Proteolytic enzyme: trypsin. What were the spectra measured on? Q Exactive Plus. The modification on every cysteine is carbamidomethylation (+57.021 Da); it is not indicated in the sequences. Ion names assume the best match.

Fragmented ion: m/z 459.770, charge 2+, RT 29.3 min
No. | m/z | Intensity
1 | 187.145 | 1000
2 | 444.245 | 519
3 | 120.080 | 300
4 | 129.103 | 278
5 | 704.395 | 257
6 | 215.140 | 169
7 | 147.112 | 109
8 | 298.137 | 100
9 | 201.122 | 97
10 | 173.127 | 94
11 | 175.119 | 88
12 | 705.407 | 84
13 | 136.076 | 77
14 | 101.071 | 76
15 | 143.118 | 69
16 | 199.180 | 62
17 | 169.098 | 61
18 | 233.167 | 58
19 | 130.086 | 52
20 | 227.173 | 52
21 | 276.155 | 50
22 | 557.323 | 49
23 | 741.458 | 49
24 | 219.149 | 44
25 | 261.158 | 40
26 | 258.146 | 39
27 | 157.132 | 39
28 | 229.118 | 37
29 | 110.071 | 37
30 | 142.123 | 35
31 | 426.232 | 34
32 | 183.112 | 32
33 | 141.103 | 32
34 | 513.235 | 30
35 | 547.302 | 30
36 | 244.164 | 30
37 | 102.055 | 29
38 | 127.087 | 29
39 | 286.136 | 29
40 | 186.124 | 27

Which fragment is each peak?
147.112 (y1 +K); 276.155 (y2 +E); 444.245 (y4 +PA); 557.323 (y5 +L); 704.395 (y6 +F); 215.140 (b2 +TI); 129.103 (y1-18); 130.086 (y1-17); 258.146 (y2-18); 426.232 (y4-18); 187.145 (a2); 141.103 (PA-28 internal); 169.098 (PA internal); 261.158 (IF internal); 298.137 (PAE internal); 102.055 (Imm-E); 120.080 (Imm-F)

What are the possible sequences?
* TIFLPAEK [secure, 99%]

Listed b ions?
b2.

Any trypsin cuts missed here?
Zero missed sites.